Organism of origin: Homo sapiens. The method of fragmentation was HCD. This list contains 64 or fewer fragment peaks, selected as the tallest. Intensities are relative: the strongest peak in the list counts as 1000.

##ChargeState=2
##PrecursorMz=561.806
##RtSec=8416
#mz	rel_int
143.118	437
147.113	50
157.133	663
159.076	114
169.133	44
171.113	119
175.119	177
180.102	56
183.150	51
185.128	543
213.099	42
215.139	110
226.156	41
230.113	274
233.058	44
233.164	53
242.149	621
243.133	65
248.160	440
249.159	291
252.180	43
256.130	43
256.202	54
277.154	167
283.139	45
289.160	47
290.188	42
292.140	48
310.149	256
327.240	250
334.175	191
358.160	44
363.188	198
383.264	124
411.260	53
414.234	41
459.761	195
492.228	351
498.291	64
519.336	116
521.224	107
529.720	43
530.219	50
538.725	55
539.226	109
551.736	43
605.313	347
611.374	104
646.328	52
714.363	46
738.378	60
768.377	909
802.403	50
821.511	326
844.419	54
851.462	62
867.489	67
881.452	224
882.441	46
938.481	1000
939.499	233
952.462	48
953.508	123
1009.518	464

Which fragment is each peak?
147.113 (y1), 248.160 (y2), 363.188 (y3), 492.228 (y4), 605.313 (y5), 768.377 (y6), 881.452 (y7), 938.481 (y8), 1009.518 (y9), 185.128 (b2), 242.149 (b3), 157.133 (a2), 143.118 (internal-GI-28), 171.113 (internal-GI), 215.139 (internal-LE-28), 243.133 (internal-LE), 249.159 (internal-IY-28), 277.154 (internal-IY), 334.175 (internal-GIY), 358.160 (internal-LED), 521.224 (internal-YLED)

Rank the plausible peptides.
LAGIYLEDTK
Assignment confidence: 99%

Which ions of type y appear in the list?
y1, y2, y3, y4, y5, y6, y7, y8 and y9.